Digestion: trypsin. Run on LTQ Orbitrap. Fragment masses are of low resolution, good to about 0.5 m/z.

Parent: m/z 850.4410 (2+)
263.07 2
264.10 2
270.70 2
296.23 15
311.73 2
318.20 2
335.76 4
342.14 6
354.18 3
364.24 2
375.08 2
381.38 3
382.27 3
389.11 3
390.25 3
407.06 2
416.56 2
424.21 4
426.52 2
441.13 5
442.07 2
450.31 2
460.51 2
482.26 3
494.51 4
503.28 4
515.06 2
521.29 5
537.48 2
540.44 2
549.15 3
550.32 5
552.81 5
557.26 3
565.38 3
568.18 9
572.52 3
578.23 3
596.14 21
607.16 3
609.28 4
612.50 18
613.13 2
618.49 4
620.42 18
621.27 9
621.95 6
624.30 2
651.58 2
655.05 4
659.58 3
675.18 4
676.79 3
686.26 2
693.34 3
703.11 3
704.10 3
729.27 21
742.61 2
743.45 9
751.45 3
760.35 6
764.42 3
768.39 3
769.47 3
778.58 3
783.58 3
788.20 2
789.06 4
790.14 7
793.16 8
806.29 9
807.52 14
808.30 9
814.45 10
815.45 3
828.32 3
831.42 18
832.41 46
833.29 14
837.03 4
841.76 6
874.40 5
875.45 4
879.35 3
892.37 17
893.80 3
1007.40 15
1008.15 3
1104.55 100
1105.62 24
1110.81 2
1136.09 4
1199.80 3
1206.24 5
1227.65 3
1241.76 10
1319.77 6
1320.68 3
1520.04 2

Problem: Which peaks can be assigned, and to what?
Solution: 381.38 [y3 +LSR[Label:13C(6)]]; 565.38 [y5 +AI]; 764.42 [y7 +AQ]; 892.37 [y8 +Q]; 1104.55 [y10 +PD]; 1241.76 [y11 +H]; 729.27 [y13++ +SE]; 596.14 [b5]; 1319.77 [b12]; 364.24 [y3-NH3]; 874.40 [y8-H2O]; 612.50 [y11-H2O++]; 441.13 [b4-H2O]; 578.23 [b5-H2O]; 568.18 [a5 or b10++]; 1007.40 [b9 or y9]; 1105.62 [y10 13C]; 1320.68 [b12 13C]

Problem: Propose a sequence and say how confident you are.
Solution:
1. LESEHPDQAQAILSR[Label:13C(6)]: 99%

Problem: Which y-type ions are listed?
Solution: y3, y5, y7, y8, y10, y11 and y13.

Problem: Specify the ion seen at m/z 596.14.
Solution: m/z: 596.14 | Ion: b5 | Description: the first 5 residues (LESEH), charge 1+

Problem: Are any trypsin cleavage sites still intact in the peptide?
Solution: None were missed.

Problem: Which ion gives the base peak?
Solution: m/z 1104.55 represents y10, namely the last 10 residues (PDQAQAILSR), charge 1+.